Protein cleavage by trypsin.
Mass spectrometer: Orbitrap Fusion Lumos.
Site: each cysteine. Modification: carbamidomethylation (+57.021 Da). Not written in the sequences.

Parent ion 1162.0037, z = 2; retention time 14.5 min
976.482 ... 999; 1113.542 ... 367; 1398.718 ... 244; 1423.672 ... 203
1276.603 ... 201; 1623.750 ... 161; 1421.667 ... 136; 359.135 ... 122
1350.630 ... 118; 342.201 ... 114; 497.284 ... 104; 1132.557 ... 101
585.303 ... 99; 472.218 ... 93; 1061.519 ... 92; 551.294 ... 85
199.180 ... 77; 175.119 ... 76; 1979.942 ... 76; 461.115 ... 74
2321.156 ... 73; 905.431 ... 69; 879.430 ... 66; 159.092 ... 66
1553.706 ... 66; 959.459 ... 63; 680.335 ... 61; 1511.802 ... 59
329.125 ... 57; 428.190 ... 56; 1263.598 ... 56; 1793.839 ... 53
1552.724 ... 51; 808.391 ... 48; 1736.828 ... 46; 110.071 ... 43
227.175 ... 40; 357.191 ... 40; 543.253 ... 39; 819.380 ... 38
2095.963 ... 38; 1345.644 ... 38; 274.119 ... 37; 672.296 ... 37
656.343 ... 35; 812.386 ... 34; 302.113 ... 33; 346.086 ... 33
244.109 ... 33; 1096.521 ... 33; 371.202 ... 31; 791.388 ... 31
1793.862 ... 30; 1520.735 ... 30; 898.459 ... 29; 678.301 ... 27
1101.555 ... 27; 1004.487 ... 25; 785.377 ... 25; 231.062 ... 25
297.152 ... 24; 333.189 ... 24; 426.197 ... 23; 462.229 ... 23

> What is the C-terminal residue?
Arginine, R.

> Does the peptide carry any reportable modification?
None to report.

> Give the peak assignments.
[(175.119, "y_1 +R"), (333.189, "y_3 +SA"), (462.229, "y_4 +E"), (678.301, "y_6 +SE"), (791.388, "y_7 +L"), (905.431, "y_8 +N"), (1061.519, "y_10 +GV"), (1132.557, "y_11 +A"), (1263.598, "y_12 +M"), (1350.630, "y_13 +S"), (1421.667, "y_14 +A"), (1520.735, "y_15 +V"), (231.062, "b_2 +DD"), (346.086, "b_3 +D"), (461.115, "b_4 +D")]

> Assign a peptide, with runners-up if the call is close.
#1 DDDDINDVASMAGVNLSEESAR 99%

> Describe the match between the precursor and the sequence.
The m/z calculates to 1162.0032, so the error is +0.5 ppm.

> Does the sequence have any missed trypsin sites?
Missed sites: 0.

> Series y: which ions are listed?
y1, y3, y4, y6, y7, y8, y10, y11, y12, y13, y14 and y15.

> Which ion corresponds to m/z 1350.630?
For m/z 1350.630, the assignment is y_13: the last 13 residues (SMAGVNLSEESAR), charge 1+.